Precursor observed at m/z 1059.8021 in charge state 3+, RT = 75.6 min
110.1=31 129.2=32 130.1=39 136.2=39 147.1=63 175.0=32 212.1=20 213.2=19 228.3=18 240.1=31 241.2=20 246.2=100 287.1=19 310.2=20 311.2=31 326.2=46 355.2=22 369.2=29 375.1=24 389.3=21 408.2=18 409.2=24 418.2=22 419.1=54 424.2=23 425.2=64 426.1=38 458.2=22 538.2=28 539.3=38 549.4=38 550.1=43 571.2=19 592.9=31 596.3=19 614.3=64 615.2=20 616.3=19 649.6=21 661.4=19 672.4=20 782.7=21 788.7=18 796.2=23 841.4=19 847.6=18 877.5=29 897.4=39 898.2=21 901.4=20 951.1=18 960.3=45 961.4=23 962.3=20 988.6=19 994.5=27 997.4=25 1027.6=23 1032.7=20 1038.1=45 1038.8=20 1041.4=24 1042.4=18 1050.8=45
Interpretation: C[+57.0215]M[+15.9949]QMAMHGVDTPIDYLNSHGTSTPVGDVK (50%); alternatively C[+57.0215]MQM[+15.9949]AMHGVDTPIDYLNSHGTSTPVGDVK (30%); alternatively C[+57.0215]MQMAM[+15.9949]HGVDTPIDYLNSHGTSTPVGDVK (5%)
Marked peaks, assuming the first: 110.1 -> imm H, 129.2 -> y1-H2O, 136.2 -> imm Y, 147.1 -> y1, 246.2 -> y2, 408.2 -> a3, 418.2 -> y4, 549.4 -> y11++, 592.9 -> y12++, 614.3 -> y6, 615.2 -> y6 13C, 847.6 -> y24+++, 960.3 -> y10, 961.4 -> y10 13C, 988.6 -> b17-H2O++, 997.4 -> b17++, 1041.4 -> b18++

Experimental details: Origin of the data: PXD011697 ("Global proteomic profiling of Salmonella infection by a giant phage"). Sample species: Salmonella phage SPN3US. Sample details: material: cells; medium: M9CA medium with glucose. Digestion: trypsin. Data acquired on Orbitrap Fusion Lumos. Fragment tolerance: 0.5 m/z.